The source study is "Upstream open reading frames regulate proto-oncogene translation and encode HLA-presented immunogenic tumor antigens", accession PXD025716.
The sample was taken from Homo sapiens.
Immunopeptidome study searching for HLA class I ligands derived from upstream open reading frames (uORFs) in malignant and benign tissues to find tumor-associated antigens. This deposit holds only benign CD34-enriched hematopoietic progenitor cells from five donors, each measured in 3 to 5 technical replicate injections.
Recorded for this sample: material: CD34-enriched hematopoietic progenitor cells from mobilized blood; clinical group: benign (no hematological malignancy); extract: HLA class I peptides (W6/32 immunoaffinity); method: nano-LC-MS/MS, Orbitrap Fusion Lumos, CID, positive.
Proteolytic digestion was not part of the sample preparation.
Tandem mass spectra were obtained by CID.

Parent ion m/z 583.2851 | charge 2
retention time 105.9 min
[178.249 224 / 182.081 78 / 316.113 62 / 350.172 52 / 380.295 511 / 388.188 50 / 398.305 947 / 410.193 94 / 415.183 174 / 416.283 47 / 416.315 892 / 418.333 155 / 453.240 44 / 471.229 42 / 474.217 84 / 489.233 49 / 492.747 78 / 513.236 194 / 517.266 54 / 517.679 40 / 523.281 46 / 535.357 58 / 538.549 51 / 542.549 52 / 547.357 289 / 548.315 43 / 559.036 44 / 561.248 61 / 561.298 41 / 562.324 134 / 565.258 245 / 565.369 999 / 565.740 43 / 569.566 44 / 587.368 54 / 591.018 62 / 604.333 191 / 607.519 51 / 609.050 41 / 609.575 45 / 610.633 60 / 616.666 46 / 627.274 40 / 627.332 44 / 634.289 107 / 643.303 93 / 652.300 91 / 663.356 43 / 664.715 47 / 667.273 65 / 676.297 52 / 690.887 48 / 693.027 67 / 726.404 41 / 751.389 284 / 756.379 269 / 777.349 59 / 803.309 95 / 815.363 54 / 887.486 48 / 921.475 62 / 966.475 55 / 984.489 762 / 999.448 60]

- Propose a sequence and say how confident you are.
  [Acetyl]-SEGVDLIDIY [0.99]

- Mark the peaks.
  182.081 -> y1 | 316.113 -> b3 | 410.193 -> y3 | 415.183 -> b4 | 523.281 -> y4 | 751.389 -> y6 | 756.379 -> b7 | 966.475 -> b9-H2O | 984.489 -> b9

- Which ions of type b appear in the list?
  b3, b4, b7 and b9.

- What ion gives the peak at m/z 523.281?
  The peak at m/z 523.281 is assigned to y4, which represents the last 4 residues (IDIY), charge 1+.

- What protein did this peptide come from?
  Cleavage and polyadenylation specificity factor subunit 7 (CPSF7, Q8N684), residues 2 to 11.

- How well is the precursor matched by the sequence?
  With a calculated m/z of 583.2848, the error comes to +0.5 ppm.